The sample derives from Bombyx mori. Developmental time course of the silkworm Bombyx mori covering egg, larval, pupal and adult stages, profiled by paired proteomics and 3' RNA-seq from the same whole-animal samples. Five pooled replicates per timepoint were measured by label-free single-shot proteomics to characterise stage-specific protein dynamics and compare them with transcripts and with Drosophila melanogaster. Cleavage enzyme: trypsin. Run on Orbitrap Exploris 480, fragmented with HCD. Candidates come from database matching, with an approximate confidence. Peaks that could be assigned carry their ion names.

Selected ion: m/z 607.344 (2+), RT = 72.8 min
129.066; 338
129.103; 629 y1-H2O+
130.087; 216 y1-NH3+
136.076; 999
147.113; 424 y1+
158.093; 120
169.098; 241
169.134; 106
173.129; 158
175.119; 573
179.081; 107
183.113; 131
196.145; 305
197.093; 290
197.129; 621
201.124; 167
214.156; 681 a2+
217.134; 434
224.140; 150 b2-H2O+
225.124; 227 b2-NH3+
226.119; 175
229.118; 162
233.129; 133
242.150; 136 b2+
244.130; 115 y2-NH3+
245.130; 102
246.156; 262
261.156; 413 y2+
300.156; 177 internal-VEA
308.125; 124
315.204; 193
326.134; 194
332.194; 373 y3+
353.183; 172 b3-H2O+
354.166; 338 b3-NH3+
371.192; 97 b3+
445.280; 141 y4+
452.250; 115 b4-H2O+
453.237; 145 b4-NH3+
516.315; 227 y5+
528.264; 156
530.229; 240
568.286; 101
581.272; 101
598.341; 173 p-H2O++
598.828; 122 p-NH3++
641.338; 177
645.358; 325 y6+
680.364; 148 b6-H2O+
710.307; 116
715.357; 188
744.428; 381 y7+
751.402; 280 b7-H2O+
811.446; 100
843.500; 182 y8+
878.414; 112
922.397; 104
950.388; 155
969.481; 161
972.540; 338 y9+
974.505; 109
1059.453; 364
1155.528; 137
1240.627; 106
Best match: QIEVVEAIANK - near certain
Modified residues: none; Formula: C53H92N14O18; Theoretical neutral mass: 1212.6714 Da; Bond coverage: 9 of 10; Protein: Glycine--tRNA ligase (A0A8R1TB46); Protein positions: 487-497; Organism: Bombyx mori; Neutral mass: 1212.673 Da; Order not fixed by the main ion series: Q1-I2